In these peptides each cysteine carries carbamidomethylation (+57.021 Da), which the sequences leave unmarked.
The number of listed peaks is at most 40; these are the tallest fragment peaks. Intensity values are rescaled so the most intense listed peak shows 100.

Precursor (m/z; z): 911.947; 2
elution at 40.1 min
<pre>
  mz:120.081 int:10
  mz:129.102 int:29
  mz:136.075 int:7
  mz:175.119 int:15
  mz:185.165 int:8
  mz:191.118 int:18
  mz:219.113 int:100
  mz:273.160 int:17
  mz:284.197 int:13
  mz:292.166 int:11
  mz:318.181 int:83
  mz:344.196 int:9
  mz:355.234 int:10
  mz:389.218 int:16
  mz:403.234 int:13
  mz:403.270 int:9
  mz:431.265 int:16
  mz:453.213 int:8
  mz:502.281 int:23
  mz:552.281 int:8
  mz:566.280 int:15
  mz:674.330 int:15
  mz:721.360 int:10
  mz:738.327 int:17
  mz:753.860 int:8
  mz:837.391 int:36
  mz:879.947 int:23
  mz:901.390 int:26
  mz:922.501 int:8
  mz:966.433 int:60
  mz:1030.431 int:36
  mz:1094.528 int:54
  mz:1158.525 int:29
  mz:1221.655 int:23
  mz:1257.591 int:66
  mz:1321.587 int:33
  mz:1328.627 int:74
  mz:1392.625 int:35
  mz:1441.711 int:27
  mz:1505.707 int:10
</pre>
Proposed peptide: FAVIAYKEYGDMM(+15.99)LR
Posterior probability: 60%
Competing matches: FAVIAYKEYGDM(+15.99)MLR [40%]
The site of the modification is ambiguous.
Precursor neutral mass: 1821.879 Da
Peak labels (best match): y1+ 175.12 | y4+ 566.28 | y6+ 738.33 | y7+ 901.39 | y8+ 1030.43 | y9+ 1158.53 | y10+ 1321.59 | y11+ 1392.63 | y12+ 1505.71 | b2+ 219.11 | b3+ 318.18 | b4+ 431.27 | b8+ 922.50 | y4-CH4SO+ 502.28 | y6-CH4SO+ 674.33 | y7-CH4SO+ 837.39 | y8-CH4SO+ 966.43 | y9-CH4SO+ 1094.53 | y10-CH4SO+ 1257.59 | y11-CH4SO+ 1328.63 | y12-CH4SO+ 1441.71 | a2+ 191.12 | a4+ 403.27 | parent-CH4SO++ 879.95 | internal AVI 284.20 | internal YK 292.17 | internal AVIA 355.23 | immonium F 120.08 | immonium Y 136.08

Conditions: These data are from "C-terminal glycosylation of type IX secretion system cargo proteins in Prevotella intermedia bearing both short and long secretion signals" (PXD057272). Biological source: Prevotella intermedia ATCC 25611 = DSM 20706. Experimental condition: strain: ATCC 25611; medium: brain-heart infusion and tryptic soy broth with hemin, vitamin K and cysteine; time: 24 h growth. Protease: trypsin. Note that the instrument was Orbitrap Fusion Lumos.